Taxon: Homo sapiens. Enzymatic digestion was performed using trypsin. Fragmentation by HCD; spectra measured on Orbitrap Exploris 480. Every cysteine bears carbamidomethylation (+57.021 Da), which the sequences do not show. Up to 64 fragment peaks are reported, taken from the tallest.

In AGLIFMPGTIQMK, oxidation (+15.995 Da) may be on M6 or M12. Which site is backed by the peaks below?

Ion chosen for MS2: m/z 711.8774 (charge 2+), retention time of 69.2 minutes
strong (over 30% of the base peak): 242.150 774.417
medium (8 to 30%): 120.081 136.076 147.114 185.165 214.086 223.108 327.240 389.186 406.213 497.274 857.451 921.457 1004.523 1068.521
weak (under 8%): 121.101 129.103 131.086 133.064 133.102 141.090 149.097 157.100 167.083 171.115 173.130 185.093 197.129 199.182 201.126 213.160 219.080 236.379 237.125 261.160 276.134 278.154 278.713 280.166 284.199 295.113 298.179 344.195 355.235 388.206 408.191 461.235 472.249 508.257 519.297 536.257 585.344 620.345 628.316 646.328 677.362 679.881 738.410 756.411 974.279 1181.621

The observation of y3 at 406.213, y6 at 677.362 and y7 at 774.417 is consistent with M6 and inconsistent with M12. M6 carries the modification: AGLIFM[+15.9949]PGTIQMK.

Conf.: confident
What each peak is: 120.081 = Imm-F | 129.103 = y1-H2O | 147.114 = y1 | 242.150 = b3 | 261.160 = int. IF | 278.154 = y2 | 284.199 = int. GLI | 295.113 = int. FM[+15.9949] | 327.240 = a4 | 355.235 = b4 | 388.206 = y3-H2O | 389.186 = y3-NH3 | 406.213 = y3 | 461.235 = y8++ | 497.274 = int. PGTIQ | 519.297 = y4 | 585.344 = b6-CH4SO | 620.345 = y5 | 628.316 = int. PGTIQM | 677.362 = y6 | 679.881 = p-CH4SO++ | 756.411 = y7-H2O | 774.417 = y7 | 857.451 = y8-CH4SO | 921.457 = y8 | 1004.523 = y9-CH4SO | 1068.521 = y9 | 1181.621 = y10